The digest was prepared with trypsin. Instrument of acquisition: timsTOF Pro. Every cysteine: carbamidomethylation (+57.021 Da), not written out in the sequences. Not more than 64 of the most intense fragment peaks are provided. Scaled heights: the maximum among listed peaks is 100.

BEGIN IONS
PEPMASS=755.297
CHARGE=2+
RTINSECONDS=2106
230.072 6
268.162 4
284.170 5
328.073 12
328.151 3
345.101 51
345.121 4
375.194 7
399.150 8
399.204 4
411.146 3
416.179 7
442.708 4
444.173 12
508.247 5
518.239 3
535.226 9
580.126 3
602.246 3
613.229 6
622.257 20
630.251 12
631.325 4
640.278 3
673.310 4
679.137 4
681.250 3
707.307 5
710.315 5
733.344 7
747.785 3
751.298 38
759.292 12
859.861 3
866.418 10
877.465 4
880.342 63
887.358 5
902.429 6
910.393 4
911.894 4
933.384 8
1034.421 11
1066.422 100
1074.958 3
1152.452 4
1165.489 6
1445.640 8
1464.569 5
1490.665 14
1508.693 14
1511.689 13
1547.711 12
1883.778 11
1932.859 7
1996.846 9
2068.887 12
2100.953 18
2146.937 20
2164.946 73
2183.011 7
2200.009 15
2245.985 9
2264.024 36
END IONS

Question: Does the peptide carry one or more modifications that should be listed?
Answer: No, none to report.

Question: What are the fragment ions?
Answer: 1066.42 = y_8; 880.34 = y_7; 345.10 = b_3; 751.30 = y_6; 622.26 = y_5; 630.25 = b_5; 444.17 = b_4; 759.29 = b_6; 328.07 = b_3-NH3; 535.23 = y_4; 375.19 = y_3; 1165.49 = y_9; 613.23 = b_5-NH3

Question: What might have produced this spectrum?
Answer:
1) DNDVWEESCAER - 99%
Probably co-isolated: VPAIMM[+15.9949]NM[+15.9949]DDVLQTHHDHK, charge 3, m/z 755.34; its peaks: 268.16 = b_3; 284.17 = y_2; 673.31 = y_5; 1490.67 = b_13; 1883.78 = y_15; 1996.85 = y_16; 2164.95 = y_18